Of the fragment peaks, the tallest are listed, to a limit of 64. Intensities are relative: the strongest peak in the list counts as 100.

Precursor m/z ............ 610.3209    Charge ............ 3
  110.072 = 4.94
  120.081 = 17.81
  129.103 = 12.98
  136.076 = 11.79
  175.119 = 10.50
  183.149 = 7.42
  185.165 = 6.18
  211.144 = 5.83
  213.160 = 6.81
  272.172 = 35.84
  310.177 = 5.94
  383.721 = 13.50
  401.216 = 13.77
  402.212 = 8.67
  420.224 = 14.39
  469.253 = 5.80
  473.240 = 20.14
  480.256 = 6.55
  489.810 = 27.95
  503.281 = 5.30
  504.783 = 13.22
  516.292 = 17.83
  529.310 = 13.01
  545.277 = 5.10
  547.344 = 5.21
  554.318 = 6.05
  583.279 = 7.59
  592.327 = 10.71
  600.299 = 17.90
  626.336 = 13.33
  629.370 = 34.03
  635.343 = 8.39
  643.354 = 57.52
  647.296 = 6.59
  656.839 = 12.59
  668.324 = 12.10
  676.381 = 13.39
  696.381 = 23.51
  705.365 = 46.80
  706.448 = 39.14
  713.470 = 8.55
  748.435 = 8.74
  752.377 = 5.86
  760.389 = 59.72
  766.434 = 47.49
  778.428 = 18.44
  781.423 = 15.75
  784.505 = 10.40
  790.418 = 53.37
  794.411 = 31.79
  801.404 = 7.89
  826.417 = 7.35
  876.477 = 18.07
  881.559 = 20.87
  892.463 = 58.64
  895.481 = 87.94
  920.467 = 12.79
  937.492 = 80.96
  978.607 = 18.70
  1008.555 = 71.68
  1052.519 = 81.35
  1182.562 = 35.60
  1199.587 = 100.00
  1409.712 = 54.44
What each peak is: 175.119 y1, 272.172 y2, 401.216 y3, 529.310 y4, 643.354 y5, 790.418 y6, 937.492 y7, 469.253 y7(2+), 1052.519 y8, 1199.587 y9, 600.299 y9(2+), 656.839 y10(2+), 1409.712 y11, 705.365 y11(2+), 420.224 b3, 892.463 b7, 920.467 y7-NH3, 1182.562 y9-NH3, 402.212 b3-H2O, 183.149 internal PL-CO, 211.144 internal PL, 473.240 internal PLFD, 120.081 imm(F), 136.076 imm(Y)
Top hit: KYQPLFDFFNKEPR
Probability: 99%
Next best: none found
Mods: none | Theoretical neutral mass: 1827.9308 Da | Bond coverage: 11 of 13 | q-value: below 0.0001 | Measured neutral mass: 1827.941 Da

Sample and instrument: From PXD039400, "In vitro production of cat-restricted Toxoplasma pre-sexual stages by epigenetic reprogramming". The study's record names Homo sapiens and Toxoplasma gondii RH. Recorded for this sample: strain: RH AP2XII-1 mAID / AP2XI-2 mAID; material: infected human foreskin fibroblast cells; genotype: AP2XII-1 and AP2XI-2 conditional double knockdown (auxin-inducible degron); treatment: indole-3-acetic acid (AP2 depletion); time: 48 h; medium: DMEM with 10% fetal bovine serum. Peptides were generated by digestion with trypsin. Note that the instrument was Q Exactive HF.